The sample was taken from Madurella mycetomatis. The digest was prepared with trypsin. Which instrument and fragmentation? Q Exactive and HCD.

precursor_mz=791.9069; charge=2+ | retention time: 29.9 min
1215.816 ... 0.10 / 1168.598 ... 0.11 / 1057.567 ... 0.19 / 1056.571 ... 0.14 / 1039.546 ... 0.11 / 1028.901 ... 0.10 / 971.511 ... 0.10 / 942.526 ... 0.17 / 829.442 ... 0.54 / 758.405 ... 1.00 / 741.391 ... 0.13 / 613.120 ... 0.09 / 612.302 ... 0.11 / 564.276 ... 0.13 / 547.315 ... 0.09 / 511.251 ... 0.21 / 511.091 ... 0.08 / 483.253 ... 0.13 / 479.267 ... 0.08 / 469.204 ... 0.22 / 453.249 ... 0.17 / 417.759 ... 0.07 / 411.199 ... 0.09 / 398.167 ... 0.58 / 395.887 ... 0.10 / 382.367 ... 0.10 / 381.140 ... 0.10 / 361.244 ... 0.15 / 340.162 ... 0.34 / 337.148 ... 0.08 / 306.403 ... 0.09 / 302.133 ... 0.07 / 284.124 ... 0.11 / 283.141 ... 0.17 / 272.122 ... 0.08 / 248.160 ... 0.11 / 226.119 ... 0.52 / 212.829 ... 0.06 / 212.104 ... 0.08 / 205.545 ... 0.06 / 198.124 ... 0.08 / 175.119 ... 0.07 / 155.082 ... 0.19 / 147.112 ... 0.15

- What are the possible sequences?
    ATEPQNLAPNADITK - high

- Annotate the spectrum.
  147.112 -> y_1; 248.160 -> y_2; 361.244 -> y_3; 547.315 -> y_5; 758.405 -> y_7; 829.442 -> y_8; 942.526 -> y_9; 1056.571 -> y_10; 302.133 -> b_3; 1039.546 -> y_10-NH3; 155.082 -> b_2-H2O; 284.124 -> b_3-H2O; 283.141 -> internal APN; 340.162 -> internal PQN; 398.167 -> internal PNAD; 453.249 -> internal PQNL; 469.204 -> internal EPQN; 511.251 -> internal PNADI; 612.302 -> internal PNADIT; 1057.567 -> y_10 iso1

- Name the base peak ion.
  m/z 758.405 is assigned as y_7, that is, the last 7 residues (PNADITK), charge 1+.

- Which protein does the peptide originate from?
  NAD(P)-binding domain-containing protein (MMYC01_203694, A0A175W6R4), residues 37 to 51.

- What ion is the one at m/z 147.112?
  Peak at m/z 147.112, assigned y_1: the last residue (K), charge 1+.

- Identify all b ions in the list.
  b3.